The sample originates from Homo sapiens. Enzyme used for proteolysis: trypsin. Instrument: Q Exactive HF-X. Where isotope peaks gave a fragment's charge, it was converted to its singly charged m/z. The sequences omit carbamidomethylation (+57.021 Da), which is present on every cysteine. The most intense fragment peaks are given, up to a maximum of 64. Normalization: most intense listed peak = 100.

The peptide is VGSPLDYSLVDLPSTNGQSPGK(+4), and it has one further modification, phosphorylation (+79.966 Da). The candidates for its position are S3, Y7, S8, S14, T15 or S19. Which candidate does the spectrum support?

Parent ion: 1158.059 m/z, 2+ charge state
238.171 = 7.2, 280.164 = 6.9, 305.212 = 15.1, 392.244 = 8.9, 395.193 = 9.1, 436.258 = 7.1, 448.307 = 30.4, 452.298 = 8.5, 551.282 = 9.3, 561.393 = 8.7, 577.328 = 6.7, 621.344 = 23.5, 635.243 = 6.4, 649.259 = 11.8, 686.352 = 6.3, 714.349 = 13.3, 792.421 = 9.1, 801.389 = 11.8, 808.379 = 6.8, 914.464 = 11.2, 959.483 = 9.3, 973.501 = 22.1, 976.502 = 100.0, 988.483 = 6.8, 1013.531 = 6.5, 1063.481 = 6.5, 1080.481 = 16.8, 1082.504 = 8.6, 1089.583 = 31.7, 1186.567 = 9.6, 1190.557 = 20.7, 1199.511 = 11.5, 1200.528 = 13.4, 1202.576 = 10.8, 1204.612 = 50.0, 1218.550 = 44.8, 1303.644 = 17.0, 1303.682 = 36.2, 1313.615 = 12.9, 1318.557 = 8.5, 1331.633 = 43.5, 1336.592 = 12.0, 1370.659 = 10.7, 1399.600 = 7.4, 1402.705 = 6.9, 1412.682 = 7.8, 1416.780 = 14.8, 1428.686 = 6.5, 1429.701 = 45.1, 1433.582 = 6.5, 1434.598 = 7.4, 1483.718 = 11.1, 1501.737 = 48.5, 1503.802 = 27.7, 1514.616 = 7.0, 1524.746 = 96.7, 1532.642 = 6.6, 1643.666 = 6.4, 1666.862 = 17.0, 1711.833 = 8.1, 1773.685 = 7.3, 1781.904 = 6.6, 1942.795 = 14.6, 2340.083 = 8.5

Take b6 at 649.259, y16 at 1666.862 and y17 at 1781.904: this evidence fits S3 and not Y7. S3 accounts for b6 at 649.259, y15 at 1503.802 and y16 at 1666.862, which S8 cannot do. Fits S3, not S14: y10 at 976.502, y12 at 1204.612 and y13 at 1303.682. The answer is S3, corresponding to VGS(ph)PLDYSLVDLPSTNGQSPGK(+4).

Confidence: 0.99
Annotation:
y3 +PGK(+4): 305.21
y4 +S: 392.24
y6 +GQ: 577.33
y8 +TN: 792.42
y10 +PS: 976.50
y11 +L: 1089.58
y12 +D: 1204.61
y13 +V: 1303.68
y14 +L: 1416.78
y15 +S: 1503.80
y16 +Y: 1666.86
y17 +D: 1781.90
b6: 649.26
y10-NH3: 959.48
b5-H3PO4: 436.26
b6-H3PO4: 551.28
b7-H3PO4: 714.35
b8-H3PO4: 801.39
b9-H3PO4: 914.46
b10-H3PO4: 1013.53